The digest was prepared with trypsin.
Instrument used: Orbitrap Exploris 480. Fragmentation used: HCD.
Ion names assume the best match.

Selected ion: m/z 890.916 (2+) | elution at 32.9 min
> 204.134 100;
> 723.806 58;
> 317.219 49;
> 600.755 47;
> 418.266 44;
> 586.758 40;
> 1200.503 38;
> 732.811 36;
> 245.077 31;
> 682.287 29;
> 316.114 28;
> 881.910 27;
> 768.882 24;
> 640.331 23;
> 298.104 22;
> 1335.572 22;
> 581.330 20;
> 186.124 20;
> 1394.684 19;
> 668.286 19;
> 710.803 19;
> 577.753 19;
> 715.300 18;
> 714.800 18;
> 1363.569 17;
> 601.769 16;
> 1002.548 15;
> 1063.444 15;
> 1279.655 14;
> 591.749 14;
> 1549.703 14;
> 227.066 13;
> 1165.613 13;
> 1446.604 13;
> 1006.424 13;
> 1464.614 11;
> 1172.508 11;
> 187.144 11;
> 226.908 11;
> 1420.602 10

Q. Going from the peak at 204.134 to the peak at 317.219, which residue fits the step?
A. The separation is 113.085, consistent with leucine or isoleucine (L/I) at residue mass 113.084.

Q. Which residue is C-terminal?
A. K = lysine.

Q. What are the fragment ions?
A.
204.134 → y2 +GK
317.219 → y3 +I
418.266 → y4 +T
581.330 → y5 +Y
1002.548 → y9
1165.613 → y10 +Y
1279.655 → y11 +N
640.331 → y11++
1394.684 → y12 +N[Deamidated]
768.882 → y14++ +AA
245.077 → b2 +ED
316.114 → b3 +A
1006.424 → b9
1063.444 → b10 +G
1200.503 → b11 +H
600.755 → b11++
1363.569 → b12 +Y
682.287 → b12++
1464.614 → b13 +T
732.811 → b13++
186.124 → y2-H2O
227.066 → b2-H2O
298.104 → b3-H2O
591.749 → b11-H2O++
1446.604 → b13-H2O
723.806 → b13-H2O++
1172.508 → a11
1335.572 → a12
881.910 → parent-H2O++

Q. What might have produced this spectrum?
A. EDAAN[Deamidated]NYARGHYTIGK
Estimated confidence: secure
Lower-ranked matches: none

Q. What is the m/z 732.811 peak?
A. m/z 732.811 is labelled b13++, which refers to the first 13 residues (EDAANNYARGHYT), charge 2+.